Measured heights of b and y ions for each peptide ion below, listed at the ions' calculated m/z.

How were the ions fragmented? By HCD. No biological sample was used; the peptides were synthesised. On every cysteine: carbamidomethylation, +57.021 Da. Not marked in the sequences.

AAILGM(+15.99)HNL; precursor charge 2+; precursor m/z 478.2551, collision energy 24
132.102 [5] <y1>, 143.081 [14] <b2>, 256.166 [68] <b3>, 350.676 [9] <y6++>, 369.250 [14] <b4>, 383.204 [8] <y3>, 407.218 [49] <y7++>, 412.708 [3] <b8++>
426.271 [2] <b5>, 442.737 [4] <y8++>, 530.239 [8] <y4>, 587.261 [100] <y5>, 700.345 [98] <y6>, 813.429 [26] <y7>, 824.408 [2] <b8>, 884.466 [2] <y8>

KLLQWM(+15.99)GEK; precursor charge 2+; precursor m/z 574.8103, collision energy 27
147.113 [26] <y1>, 242.186 [29] <b2>, 276.155 [4] <y2>, 333.177 [17] <y3>, 335.208 [1] <b5++>, 355.270 [19] <b3>, 397.679 [1] <y6++>, 408.725 [1] <b6++>
437.236 [1] <b7++>, 454.221 [6] <y7++>, 480.212 [14] <y4>, 483.329 [7] <b4>, 501.758 [1] <b8++>, 510.763 [4] <y8++>, 666.292 [41] <y5>, 669.408 [5] <b5>
794.350 [38] <y6>, 816.444 [6] <b6>, 873.465 [4] <b7>, 907.434 [100] <y7>, 1002.508 [20] <b8>, 1020.518 [62] <y8>

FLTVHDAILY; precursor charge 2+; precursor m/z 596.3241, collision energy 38
182.081 [81] <y1>, 261.160 [12] <b2>, 295.165 [38] <y2>, 357.184 [4] <b6++>, 362.207 [11] <b3>, 366.190 [2] <y6++>, 392.703 [3] <b7++>, 598.335 [14] <b5>
713.362 [43] <b6>, 731.372 [3] <y6>, 784.399 [100] <b7>, 897.483 [41] <b8>, 1010.567 [2] <b9>

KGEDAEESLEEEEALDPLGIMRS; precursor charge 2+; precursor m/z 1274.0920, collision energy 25
262.151 [1] <y2>, 315.166 [2] <b3>, 393.191 [4] <y3>, 430.193 [12] <b4>, 501.230 [2] <b5>, 506.276 [1] <y4>, 563.297 [5] <y5>, 630.273 [5] <b6>
759.316 [6] <b7>, 773.434 [100] <y7>, 846.348 [4] <b8>, 888.461 [11] <y8>, 959.432 [4] <b9>, 1001.545 [3] <y9>, 1072.582 [7] <y10>, 1088.474 [4] <b10>
1201.625 [3] <y11>, 1210.044 [4] <y22++>, 1217.517 [2] <b11>, 1221.571 [4] <b22++>, 1330.667 [2] <y12>, 1346.559 [1] <b12>, 1475.602 [2] <b13>

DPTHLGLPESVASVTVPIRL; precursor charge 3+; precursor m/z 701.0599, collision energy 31
132.102 [19] <y1>, 213.087 [13] <b2>, 249.674 [6] <y4++>, 288.203 [3] <y2>, 299.208 [2] <y5++>, 314.135 [7] <b3>, 416.222 [4] <b8++>, 480.743 [7] <b9++>
498.340 [68] <y4>, 524.259 [24] <b10++>, 564.278 [5] <b5>, 573.793 [22] <b11++>, 597.408 [30] <y5>, 609.312 [20] <b12++>, 652.828 [8] <b13++>, 684.398 [5] <y13++>
698.456 [100] <y6>, 702.362 [3] <b14++>, 734.383 [42] <b7>, 752.886 [3] <b15++>, 797.524 [29] <y7>, 884.556 [45] <y8>, 955.594 [34] <y9>, 960.479 [9] <b9>
1047.510 [16] <b10>, 1146.579 [7] <b11>, 1217.616 [5] <b12>

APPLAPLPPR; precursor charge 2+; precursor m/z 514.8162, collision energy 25
169.097 [36] <b2>, 266.150 [7] <b3>, 272.172 [1] <y2>, 325.703 [1] <y6++>, 369.224 [6] <y3>, 379.234 [11] <b4>, 430.771 [20] <y8++>, 450.271 [44] <b5>
479.298 [65] <y9++>, 482.309 [1] <y4>, 579.361 [69] <y5>, 650.398 [19] <y6>, 660.408 [3] <b7>, 763.482 [8] <y7>, 860.535 [100] <y8>

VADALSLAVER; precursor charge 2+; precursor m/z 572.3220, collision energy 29
171.113 [27] <b2>, 175.119 [6] <y1>, 286.140 [34] <b3>, 304.162 [5] <y2>, 357.177 [21] <b4>, 394.237 [1] <y7++>, 403.230 [9] <y3>, 470.261 [8] <b5>
474.267 [26] <y4>, 487.269 [1] <y9++>, 522.788 [1] <y10++>, 557.293 [2] <b6>, 587.351 [23] <y5>, 670.377 [1] <b7>, 674.383 [100] <y6>, 741.414 [1] <b8>
787.467 [46] <y7>, 840.483 [1] <b9>, 858.504 [20] <y8>, 973.531 [64] <y9>, 1044.568 [19] <y10>

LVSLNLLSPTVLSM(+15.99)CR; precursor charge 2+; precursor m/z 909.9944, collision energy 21
175.119 [2] <y1>, 213.160 [4] <b2>, 300.192 [4] <b3>, 335.150 [3] <y2>, 413.276 [2] <b4>, 482.185 [2] <y3>, 527.319 [10] <b5>, 569.217 [14] <y4>
640.403 [23] <b6>, 682.301 [17] <y5>, 703.860 [2] <y12++>, 753.487 [25] <b7>, 760.402 [4] <y13++>, 781.370 [4] <y6>, 803.918 [12] <y14++>, 840.519 [16] <b8>
853.452 [1] <y15++>, 882.417 [2] <y7>, 937.572 [1] <b9>, 979.470 [85] <y8>, 1038.619 [1] <b10>, 1066.502 [100] <y9>, 1137.688 [5] <b11>, 1179.586 [53] <y10>
1250.772 [3] <b12>, 1292.670 [14] <y11>, 1406.713 [13] <y12>, 1519.797 [1] <y13>, 1606.829 [2] <y14>

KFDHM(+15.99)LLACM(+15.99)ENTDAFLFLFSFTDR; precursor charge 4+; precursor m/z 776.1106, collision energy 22
175.119 [8] <y1>, 290.146 [8] <y2>, 386.685 [12] <y6++>, 391.194 [17] <y3>, 391.198 [17] <b3>, 443.227 [7] <y7++>, 516.761 [12] <y8++>, 538.262 [33] <y4>
625.294 [66] <y5>, 652.948 [8] <b16+++>, 690.643 [14] <b17+++>, 739.665 [16] <b18+++>, 772.362 [100] <y6>, 885.446 [30] <y7>, 905.384 [22] <b15++>, 978.918 [37] <b16++>
1032.515 [23] <y8>, 1035.460 [44] <b17++>, 1108.994 [37] <b18++>, 1165.536 [17] <b19++>

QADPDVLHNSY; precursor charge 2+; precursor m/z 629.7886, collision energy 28
182.081 [14] <y1>, 200.103 [33] <b2>, 269.113 [13] <y2>, 315.130 [28] <b3>, 383.156 [10] <y3>, 412.183 [1] <b4>, 438.714 [1] <b8++>, 472.727 [100] <y8++>
495.736 [3] <b9++>, 520.215 [57] <y4>, 527.210 [1] <b5>, 530.241 [40] <y9++>, 539.252 [8] <b10++>, 626.278 [4] <b6>, 633.299 [49] <y5>, 732.367 [21] <y6>
739.362 [3] <b7>, 847.394 [18] <y7>, 876.421 [3] <b8>, 944.447 [85] <y8>, 990.464 [1] <b9>, 1059.474 [30] <y9>, 1077.496 [1] <b10>, 1130.511 [7] <y10>

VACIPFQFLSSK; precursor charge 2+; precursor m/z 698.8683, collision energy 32
147.113 [1] <y1>, 171.113 [8] <b2>, 234.145 [1] <y2>, 321.177 [5] <y3>, 331.143 [51] <b3>, 434.261 [4] <y4>, 444.228 [2] <b4>, 477.258 [9] <y8++>
581.329 [9] <y5>, 709.388 [5] <y6>, 856.456 [5] <y7>, 953.509 [100] <y8>, 1066.593 [10] <y9>, 1226.624 [5] <y10>, 1297.661 [2] <y11>

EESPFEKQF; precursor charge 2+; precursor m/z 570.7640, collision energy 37
166.086 [100] <y1>, 259.092 [89] <b2>, 294.145 [43] <y2>, 346.124 [11] <b3>, 398.205 [86] <y6++>, 422.240 [91] <y3>, 424.195 [2] <b7++>, 441.721 [6] <y7++>
551.282 [44] <y4>, 698.351 [49] <y5>, 795.404 [52] <y6>, 847.383 [8] <b7>, 882.436 [17] <y7>, 975.442 [4] <b8>

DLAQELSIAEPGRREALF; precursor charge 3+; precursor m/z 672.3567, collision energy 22
166.086 [14] <y1>, 229.118 [47] <b2>, 279.170 [1] <y2>, 300.155 [22] <b3>, 428.214 [8] <b4>, 473.267 [5] <y8++>, 537.788 [6] <y9++>, 557.257 [11] <b5>
573.307 [12] <y10++>, 629.849 [11] <y11++>, 670.341 [6] <b6>, 673.365 [38] <y12++>, 729.907 [43] <y13++>, 757.373 [2] <b7>, 791.452 [2] <y6>, 794.428 [69] <y14++>
858.457 [72] <y15++>, 893.976 [100] <y16++>

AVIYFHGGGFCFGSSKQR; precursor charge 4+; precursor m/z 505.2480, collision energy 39
171.113 [31] <b2>, 175.119 [40] <y1>, 259.656 [7] <y4++>, 284.197 [3] <b3>, 303.172 [17] <y5++>, 303.178 [17] <y2>, 331.683 [12] <y6++>, 405.217 [11] <y7++>
431.272 [10] <y3>, 475.554 [11] <y13+++>, 485.232 [8] <y8++>, 518.305 [25] <y4>, 524.577 [3] <y14+++>, 558.766 [3] <y9++>, 578.932 [4] <y15+++>, 605.337 [28] <y5>
615.788 [3] <y11++>, 644.299 [25] <y12++>, 662.358 [100] <y6>, 712.828 [22] <y13++>, 786.362 [4] <y14++>, 809.426 [56] <y7>, 969.457 [20] <y8>, 1116.526 [3] <y9>
1173.547 [3] <y10>, 1230.568 [5] <y11>, 1287.590 [21] <y12>